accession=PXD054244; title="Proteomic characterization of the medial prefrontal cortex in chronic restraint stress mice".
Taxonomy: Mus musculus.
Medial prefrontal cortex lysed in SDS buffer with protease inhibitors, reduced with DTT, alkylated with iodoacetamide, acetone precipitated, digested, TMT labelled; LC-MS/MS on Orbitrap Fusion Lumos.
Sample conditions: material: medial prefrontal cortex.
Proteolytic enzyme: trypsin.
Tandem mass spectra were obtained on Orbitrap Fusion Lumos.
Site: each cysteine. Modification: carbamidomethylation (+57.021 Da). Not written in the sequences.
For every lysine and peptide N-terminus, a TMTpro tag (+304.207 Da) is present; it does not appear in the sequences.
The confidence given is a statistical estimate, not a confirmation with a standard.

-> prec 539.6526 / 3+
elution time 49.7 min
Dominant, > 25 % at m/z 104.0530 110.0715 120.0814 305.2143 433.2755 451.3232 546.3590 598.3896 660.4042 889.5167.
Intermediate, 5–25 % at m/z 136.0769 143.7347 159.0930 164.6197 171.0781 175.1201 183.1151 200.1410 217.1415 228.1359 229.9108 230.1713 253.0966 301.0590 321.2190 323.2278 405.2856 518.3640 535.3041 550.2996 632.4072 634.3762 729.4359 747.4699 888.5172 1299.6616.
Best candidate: QLNLDMFK
Confidence: very strong, 99%
Competing matches: none in contention
Calculated monoisotopic mass: 1615.9253 Da | Explained intensity: 67% | Bonds covered: 6 of 7 | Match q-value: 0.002 | Source protein: Clavesin-1 (Clvs1, Q9D4C9) | Position in protein: 102-109 | Order not fixed by the main ion series: L4-D5
Identified fragments: 104.0530 [imm. M], 120.0814 [imm. F], 200.1410 [internal LN-28], 228.1359 [internal LN], 305.2143 [whole tag], 433.2755 [b1], 451.3232 [y1], 518.3640 [a2], 546.3590 [b2], 598.3896 [y2], 632.4072 [a3], 660.4042 [b3], 729.4359 [y3], 888.5172 [b5]